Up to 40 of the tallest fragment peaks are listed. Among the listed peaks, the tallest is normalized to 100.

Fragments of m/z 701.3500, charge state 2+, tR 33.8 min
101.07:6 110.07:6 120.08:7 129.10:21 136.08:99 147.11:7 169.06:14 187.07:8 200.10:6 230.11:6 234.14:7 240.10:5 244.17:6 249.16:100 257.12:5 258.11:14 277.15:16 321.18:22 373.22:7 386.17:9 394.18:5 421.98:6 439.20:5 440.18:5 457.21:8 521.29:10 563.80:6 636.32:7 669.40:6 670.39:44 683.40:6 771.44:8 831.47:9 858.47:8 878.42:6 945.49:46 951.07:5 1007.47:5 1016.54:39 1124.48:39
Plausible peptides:
  [+42.0106]-SGAQASSTPLSPTR, 0.75
  another sequence or form, 0.25
Precursor neutral mass: 1400.685 Da
Peak identities: {"101.07": "imm(Q)", "169.06": "b2-H2O", "187.07": "b2", "230.11": "a3", "240.10": "b3-H2O", "257.12": "int. GAQ", "258.11": "b3", "373.22": "y3", "386.17": "b4", "439.20": "b5-H2O", "440.18": "b5-NH3", "457.21": "b5", "563.80": "y11-H2O++", "670.39": "y6", "771.44": "y7", "858.47": "y8", "945.49": "y9", "1016.54": "y10"}

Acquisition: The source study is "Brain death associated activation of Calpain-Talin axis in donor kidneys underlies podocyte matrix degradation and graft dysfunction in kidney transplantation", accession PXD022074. The sample under study is from Homo sapiens. The sample: run type: fraction series; material: kidney cortex biopsy, pooled; fraction: gel slice 11. Enzyme used for proteolysis: trypsin. Recorded on Q Exactive HF.